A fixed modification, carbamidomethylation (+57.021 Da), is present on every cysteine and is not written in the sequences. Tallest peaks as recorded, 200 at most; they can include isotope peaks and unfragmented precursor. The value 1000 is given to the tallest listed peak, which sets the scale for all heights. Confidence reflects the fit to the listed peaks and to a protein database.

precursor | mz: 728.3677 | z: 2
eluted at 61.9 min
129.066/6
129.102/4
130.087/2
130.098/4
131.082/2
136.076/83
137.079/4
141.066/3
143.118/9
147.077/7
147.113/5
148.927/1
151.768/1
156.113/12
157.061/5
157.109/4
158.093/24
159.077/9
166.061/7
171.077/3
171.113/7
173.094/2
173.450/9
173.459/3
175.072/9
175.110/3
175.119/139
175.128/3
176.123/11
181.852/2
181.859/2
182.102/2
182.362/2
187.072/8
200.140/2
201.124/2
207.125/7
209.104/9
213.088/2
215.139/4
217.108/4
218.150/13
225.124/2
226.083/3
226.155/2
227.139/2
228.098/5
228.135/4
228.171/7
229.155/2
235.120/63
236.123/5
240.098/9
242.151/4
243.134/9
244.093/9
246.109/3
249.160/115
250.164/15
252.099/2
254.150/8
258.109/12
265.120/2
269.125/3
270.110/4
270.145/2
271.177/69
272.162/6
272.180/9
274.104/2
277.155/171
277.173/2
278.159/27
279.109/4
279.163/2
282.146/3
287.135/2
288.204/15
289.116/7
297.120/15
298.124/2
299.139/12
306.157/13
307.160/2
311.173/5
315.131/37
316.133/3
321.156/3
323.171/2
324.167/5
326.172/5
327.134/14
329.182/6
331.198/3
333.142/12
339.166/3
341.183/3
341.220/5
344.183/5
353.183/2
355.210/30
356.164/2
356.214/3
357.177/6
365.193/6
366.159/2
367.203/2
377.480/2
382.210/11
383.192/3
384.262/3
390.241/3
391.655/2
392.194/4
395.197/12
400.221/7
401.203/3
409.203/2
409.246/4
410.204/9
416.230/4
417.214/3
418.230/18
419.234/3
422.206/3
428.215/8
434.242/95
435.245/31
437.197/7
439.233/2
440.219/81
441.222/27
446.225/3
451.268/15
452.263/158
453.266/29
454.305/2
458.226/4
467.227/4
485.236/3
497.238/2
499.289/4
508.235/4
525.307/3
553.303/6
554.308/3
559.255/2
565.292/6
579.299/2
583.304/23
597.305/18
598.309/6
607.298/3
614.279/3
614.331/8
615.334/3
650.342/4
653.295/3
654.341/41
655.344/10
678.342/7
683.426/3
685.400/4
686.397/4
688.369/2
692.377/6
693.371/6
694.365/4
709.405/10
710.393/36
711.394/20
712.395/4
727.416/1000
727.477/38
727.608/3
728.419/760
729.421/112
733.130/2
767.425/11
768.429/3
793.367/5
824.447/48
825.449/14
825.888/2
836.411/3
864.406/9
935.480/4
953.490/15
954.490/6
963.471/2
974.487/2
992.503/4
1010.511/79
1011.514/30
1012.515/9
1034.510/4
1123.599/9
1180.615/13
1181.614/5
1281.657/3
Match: SSTGLGEGIAMPHAK
Certainty: almost certain, 99%
Other contenders: none
Modifications: none
Elemental formula: C61H102N18O21S
Calculated monoisotopic mass: 1454.7188 Da
Precursor error: +1.4 ppm
Bond coverage: 13 of 14
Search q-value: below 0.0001
Protein's organism: Fusobacterium nucleatum
Measured neutral mass: 1454.721 Da
Interpreted peaks: 129.10 is y1-H2O, 130.09 is y1-NH3, 147.08 is a2, 147.11 is y1, 157.06 is b2-H2O, 175.07 is b2, 200.14 is y2-H2O, 201.12 is y2-NH3, 218.15 is y2, 226.08 is GEG-H2O internal, 228.10 is STG-H2O internal, 228.14 is GLG internal, 242.15 is GIA internal, 244.09 is GEG internal, 246.11 is STG internal, 254.15 is TGL-H2O internal, 258.11 is b3-H2O, 272.16 is TGL internal, 306.16 is PHA internal, 307.16 is PHA internal M+1, 315.13 is b4-H2O, 316.13 is b4-H2O M+1, 329.18 is TGLG internal, 333.14 is b4, 355.21 is y3, 356.21 is y3 M+1, 357.18 is GLGE internal, 366.16 is MPH internal, 418.23 is a5, 419.23 is a5 M+1, 428.22 is b5-H2O, 437.20 is AMPH internal, 446.23 is b5, 452.26 is y4, 453.27 is y4 M+1, 485.24 is b6-H2O, 583.30 is y5, 614.28 is b7-H2O, 654.34 is y6, 655.34 is y6 M+1, 767.43 is y7, 768.43 is y7 M+1, 824.45 is y8, 825.45 is y8 M+1, 935.48 is y9-H2O, 953.49 is y9, 954.49 is y9 M+1, 992.50 is y10-H2O, 1010.51 is y10, 1011.51 is y10 M+1, 1012.52 is y10 M+2, 1123.60 is y11, 1180.62 is y12, 1181.61 is y12 M+1, 1281.66 is y13

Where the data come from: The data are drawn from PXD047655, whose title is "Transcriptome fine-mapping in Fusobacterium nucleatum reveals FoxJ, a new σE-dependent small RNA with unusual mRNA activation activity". The sample analysed here came from Fusobacterium nucleatum subsp. nucleatum ATCC 23726. Digestion: trypsin. Instrument: Orbitrap Fusion, HCD.